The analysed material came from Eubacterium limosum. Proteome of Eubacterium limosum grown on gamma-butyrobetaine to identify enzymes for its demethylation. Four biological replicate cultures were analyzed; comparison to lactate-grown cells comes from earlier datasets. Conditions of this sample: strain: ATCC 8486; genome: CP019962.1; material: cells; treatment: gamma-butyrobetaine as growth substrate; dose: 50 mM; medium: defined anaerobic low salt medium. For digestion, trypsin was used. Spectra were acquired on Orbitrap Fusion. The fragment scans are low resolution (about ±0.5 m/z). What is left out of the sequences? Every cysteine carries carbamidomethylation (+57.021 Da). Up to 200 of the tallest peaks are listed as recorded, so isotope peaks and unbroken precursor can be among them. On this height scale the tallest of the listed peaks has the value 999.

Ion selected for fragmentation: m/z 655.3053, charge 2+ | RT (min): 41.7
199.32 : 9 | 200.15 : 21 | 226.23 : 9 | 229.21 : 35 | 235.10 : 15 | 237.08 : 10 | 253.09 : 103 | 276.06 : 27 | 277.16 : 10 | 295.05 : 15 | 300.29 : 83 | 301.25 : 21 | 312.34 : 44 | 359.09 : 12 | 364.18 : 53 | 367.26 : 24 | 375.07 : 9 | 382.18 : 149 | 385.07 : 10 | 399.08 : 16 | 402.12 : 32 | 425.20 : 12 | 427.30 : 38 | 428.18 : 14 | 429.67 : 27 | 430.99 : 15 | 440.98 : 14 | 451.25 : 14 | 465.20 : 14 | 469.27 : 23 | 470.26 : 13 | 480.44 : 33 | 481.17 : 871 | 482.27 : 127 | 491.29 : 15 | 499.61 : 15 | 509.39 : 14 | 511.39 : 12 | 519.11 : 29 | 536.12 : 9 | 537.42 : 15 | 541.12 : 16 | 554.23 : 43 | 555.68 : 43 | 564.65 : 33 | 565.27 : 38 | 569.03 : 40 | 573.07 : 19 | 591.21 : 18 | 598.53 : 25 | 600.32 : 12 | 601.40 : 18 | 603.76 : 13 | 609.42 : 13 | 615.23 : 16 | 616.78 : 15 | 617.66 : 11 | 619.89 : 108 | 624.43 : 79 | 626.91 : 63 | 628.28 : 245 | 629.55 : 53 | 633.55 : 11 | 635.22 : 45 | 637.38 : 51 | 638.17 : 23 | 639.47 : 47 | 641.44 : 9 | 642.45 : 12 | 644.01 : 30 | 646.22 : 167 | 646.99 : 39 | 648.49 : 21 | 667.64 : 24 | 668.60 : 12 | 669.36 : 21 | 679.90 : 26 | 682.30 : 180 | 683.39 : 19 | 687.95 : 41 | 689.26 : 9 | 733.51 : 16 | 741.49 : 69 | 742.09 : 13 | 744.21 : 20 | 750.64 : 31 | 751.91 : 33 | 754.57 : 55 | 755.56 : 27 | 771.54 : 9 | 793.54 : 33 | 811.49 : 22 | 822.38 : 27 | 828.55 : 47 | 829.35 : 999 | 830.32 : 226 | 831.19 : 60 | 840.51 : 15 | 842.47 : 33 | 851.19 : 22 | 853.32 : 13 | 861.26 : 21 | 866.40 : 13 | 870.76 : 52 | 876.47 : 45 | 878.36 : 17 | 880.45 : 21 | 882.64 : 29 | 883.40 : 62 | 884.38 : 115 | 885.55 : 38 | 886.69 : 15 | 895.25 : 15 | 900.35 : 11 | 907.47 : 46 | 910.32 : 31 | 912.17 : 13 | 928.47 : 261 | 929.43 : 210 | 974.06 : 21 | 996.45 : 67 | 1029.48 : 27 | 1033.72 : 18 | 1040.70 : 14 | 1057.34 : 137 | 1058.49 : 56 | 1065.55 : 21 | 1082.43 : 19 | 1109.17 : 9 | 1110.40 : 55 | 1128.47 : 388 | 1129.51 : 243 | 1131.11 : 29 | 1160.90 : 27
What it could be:
- EYFELFVEAY (prob. 0.99)
Modified residues: none
Molecular formula: C65H84N10O19
Monoisotopic mass: 1308.5914 Da
Error: +3.5 ppm
Matched intensity: 57%
Backbone bonds with an ion: 5 of 9
Taxon: Eubacterium limosum
Measured neutral mass: 1308.596 Da
Peak annotations: [(253.09, "y2"), (364.18, "y3-H2O"), (382.18, "y3"), (481.17, "y4"), (482.27, "y4+i"), (628.28, "y5"), (646.22, "precursor-H2O²⁺"), (682.30, "b5"), (683.39, "b5+i"), (829.35, "b6"), (830.32, "b6+i"), (910.32, "b7-H2O"), (928.47, "b7"), (1029.48, "a8"), (1057.34, "b8"), (1058.49, "b8+i"), (1110.40, "b9-H2O"), (1128.47, "b9"), (1129.51, "b9+i")]